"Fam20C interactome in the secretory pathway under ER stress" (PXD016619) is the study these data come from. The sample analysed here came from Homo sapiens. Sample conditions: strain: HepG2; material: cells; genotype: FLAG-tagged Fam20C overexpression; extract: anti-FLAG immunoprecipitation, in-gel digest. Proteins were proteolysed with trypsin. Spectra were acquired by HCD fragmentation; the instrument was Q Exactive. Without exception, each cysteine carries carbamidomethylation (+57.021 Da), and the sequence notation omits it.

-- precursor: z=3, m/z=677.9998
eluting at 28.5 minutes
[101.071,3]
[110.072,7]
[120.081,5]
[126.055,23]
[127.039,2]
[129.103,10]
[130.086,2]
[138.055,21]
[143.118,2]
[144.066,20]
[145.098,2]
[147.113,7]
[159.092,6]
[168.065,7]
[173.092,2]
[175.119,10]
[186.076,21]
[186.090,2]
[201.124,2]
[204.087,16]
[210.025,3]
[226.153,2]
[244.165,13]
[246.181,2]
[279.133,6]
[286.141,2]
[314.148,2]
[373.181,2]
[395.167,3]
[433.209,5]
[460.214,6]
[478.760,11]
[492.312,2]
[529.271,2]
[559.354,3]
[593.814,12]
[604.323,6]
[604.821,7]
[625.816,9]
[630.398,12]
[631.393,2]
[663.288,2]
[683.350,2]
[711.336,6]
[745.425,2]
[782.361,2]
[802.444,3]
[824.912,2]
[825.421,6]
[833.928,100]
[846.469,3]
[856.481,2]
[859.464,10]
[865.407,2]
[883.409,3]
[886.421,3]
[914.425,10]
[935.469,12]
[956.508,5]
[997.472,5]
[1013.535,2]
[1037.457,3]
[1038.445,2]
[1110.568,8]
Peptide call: RSESPPGPGGDASLLAR plus O-linked sugar of composition HexNAc1Hex1 (+365.132 Da), site not determined (90%)
Marked peaks:
138.055	oxonium HexNAc fragment
144.066	oxonium HexNAc fragment
168.065	oxonium HexNAc-2H2O
175.119	y1
186.076	oxonium HexNAc-H2O
201.124	int(SL)
204.087	oxonium HexNAc
279.133	b5 2+
373.181	b3
433.209	b9 2+
460.214	b4
478.760	y10 2+
559.354	y5
604.323	y13 2+
604.821	y13 2+ isotope
630.398	y6
711.336	b7
745.425	y7
802.444	y8
833.928	Y0 2+
859.464	y9
865.407	b9
935.469	Y1 2+
956.508	y10
1013.535	y11
1037.457	b11
1110.568	y12